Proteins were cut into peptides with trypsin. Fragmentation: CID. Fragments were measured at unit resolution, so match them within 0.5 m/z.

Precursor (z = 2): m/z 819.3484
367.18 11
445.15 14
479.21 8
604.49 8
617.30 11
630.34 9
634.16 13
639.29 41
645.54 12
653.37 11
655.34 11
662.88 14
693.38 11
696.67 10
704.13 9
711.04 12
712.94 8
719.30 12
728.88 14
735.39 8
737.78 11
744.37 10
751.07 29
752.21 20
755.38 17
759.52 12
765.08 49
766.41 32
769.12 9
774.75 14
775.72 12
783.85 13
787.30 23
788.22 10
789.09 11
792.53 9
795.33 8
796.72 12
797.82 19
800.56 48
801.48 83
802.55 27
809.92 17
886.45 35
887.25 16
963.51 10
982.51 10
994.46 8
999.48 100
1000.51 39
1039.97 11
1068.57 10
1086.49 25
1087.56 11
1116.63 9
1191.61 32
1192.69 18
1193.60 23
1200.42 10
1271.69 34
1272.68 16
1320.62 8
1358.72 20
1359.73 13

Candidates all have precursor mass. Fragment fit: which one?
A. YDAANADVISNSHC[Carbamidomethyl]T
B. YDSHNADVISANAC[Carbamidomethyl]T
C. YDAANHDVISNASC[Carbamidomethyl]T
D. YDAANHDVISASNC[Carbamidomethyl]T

Select C (YDAANHDVISNASC[Carbamidomethyl]T). Matched b and y ion counts: 4 for A, 6 for B, 12 for C and 10 for D.

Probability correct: 0.99
Fragment assignments: 367.18 = y3, 639.29 = y6, 787.30 = b7, 886.45 = b8, 999.48 = b9, 1086.49 = b10, 1271.69 = b12, 1358.72 = b13, 655.34 = b6-17, 982.51 = b9-17, 1068.57 = b10-18, 788.22 = b7 isotope, 887.25 = b8 isotope, 1000.51 = b9 isotope, 1087.56 = b10 isotope, 1272.68 = b12 isotope